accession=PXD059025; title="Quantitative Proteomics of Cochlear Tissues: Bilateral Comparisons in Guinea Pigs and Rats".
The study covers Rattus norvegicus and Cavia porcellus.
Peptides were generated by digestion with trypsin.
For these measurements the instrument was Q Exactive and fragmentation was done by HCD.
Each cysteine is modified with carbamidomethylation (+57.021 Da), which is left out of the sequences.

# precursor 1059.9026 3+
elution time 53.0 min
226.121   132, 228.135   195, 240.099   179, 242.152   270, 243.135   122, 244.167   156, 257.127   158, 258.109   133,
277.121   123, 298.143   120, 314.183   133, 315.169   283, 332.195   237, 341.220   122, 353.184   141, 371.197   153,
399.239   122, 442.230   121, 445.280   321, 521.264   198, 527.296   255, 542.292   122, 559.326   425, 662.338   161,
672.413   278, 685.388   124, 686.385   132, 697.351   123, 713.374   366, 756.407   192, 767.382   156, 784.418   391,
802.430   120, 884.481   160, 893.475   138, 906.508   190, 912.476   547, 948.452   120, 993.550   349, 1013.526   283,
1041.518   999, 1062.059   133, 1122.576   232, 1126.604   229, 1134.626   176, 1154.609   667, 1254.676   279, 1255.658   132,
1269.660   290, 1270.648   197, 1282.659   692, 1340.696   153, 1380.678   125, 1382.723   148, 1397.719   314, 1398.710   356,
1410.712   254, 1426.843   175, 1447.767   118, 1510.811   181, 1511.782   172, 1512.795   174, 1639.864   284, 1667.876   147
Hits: {"RLEQWAQELQQTGVLGAFESSFLNLQGK": "very strong"}
Molecular formula: C142H221N39O44 | Share of listed intensity explained: 84% | Bond coverage: 21 of 27 | Protein: Laminin subunit beta-2 (Lamb2, P15800) | Location: 1213-1240 | Taxon: Rattus norvegicus | Neutral mass: 3176.686 Da
Assigned peaks:
228.135,internal LN
240.099,internal EQ-18
242.152,internal LQ
243.135,internal LE
257.127,internal QQ
258.109,internal EQ
277.121,internal FE
314.183,y3-18
315.169,y3-17
332.195,y3
341.220,internal LNL
353.184,internal LEQ-18
371.197,internal LEQ
399.239,b3
442.230,internal AQEL
445.280,y4
521.264,b8^2
527.296,b4
542.292,y5-17
559.326,y5
662.338,y12-17^2
672.413,y6
685.388,a5
697.351,b11-17^2
713.374,b5
767.382,b6-17
784.418,b6
884.481,y17^2
906.508,y8
912.476,b7
993.550,y9
1013.526,a8
1041.518,b8
1122.576,y10
1126.604,a9
1154.609,b9
1254.676,a10
1269.660,y11
1282.659,b10
1340.696,y12
1380.678,y13-17
1382.723,a11
1397.719,y13
1410.712,b11
1510.811,y14
1511.782,b12
1512.795,b12 13C
1639.864,a14
1667.876,b14